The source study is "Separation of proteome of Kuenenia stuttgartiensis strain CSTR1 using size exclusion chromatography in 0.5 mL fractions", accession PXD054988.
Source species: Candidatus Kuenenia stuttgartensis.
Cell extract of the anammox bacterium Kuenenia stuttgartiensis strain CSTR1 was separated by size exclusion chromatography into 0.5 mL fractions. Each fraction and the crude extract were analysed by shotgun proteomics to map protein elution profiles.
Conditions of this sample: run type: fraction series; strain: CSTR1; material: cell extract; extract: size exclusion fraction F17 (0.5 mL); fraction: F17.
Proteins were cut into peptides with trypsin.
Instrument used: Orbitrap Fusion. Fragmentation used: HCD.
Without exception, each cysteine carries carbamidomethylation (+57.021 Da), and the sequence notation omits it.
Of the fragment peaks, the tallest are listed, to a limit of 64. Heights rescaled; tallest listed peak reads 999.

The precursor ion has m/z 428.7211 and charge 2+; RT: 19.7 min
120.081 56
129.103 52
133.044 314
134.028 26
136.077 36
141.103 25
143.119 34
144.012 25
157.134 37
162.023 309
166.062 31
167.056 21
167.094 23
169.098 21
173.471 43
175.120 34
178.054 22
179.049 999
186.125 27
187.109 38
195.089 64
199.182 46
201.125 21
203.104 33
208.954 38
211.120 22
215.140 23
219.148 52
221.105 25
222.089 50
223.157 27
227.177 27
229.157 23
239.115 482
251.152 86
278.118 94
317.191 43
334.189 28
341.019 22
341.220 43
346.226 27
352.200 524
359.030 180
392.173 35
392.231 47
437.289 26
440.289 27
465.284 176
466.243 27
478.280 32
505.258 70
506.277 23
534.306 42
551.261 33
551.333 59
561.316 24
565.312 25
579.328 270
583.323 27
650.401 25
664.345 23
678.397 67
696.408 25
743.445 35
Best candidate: THLLNVC (95%)
Mods: only the fixed ones; Molecular formula: C36H61N11O11S; Calculated monoisotopic mass: 855.4273 Da; Precursor mass error: +0.4 ppm; Share of listed intensity explained: 65%; Backbone bonds with an ion: 5 of 6; Protein's organism: Kuenenia stuttgartiensis; Residues the ladder does not order: T1-H2
Identified fragments: y(1) at 179.049 | b(3) at 352.200 | b(2) at 239.115 | immonium C(cam) at 133.044 | b(5) at 579.328 | b(4) at 465.284 | y(2) at 278.118 | int(HL) at 251.152 | b(6) at 678.397 | a(5) at 551.333 | int(LL-CO) at 199.182 | int(LLN) at 341.220 | int(HLLN) at 478.280 | b(3)-H2O at 334.189 | int(LL) at 227.177 | int(HL-CO) at 223.157 | int(LLNV) at 440.289 | a(4) at 437.289 | b(2)-H2O at 221.105 | a(6) at 650.401 | b(5)-H2O at 561.316 | a(2) at 211.120